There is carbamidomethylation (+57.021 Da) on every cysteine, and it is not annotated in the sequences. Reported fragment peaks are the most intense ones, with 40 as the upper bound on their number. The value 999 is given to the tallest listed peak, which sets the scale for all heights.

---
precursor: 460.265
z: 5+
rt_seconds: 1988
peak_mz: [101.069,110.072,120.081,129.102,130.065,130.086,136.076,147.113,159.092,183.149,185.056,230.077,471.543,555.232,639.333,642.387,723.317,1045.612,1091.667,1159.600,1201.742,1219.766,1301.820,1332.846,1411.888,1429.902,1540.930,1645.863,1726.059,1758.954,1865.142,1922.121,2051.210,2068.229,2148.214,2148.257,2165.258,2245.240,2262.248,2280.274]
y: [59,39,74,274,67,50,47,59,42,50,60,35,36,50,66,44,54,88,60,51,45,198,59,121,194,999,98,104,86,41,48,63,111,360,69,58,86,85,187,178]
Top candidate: DNWRPAQPLKNRKIKASFK
Reliability: 90%
Also possible: none
Modified residues: none
Elemental formula: C104H169N33O26
Explained intensity: 66%
Bonds covered: 7 of 18
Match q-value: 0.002
Taxon: Mus musculus
Identified fragments:
| m/z | ion |
|---|---|
| 120.081 | imm(F) |
| 129.102 | y1-H2O+ |
| 130.086 | y1-NH3+ |
| 147.113 | y1+ |
| 159.092 | imm(W) |
| 230.077 | b2+ |
| 555.232 | b4-NH3+ |
| 723.317 | b6-NH3+ |
| 1091.667 | y9+ |
| 1219.766 | y10+ |
| 1332.846 | y11+ |
| 1411.888 | y12-H2O+ |
| 1429.902 | y12+ |
| 1540.930 | y13-NH3+ |
| 1726.059 | y15+ |
| 2051.210 | y17-NH3+ |
| 2068.229 | y17+ |
| 2165.258 | y18-NH3+ |

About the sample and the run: The sample is from Mus musculus. Digestion protocol: none (no protease). Instrument used: Q Exactive.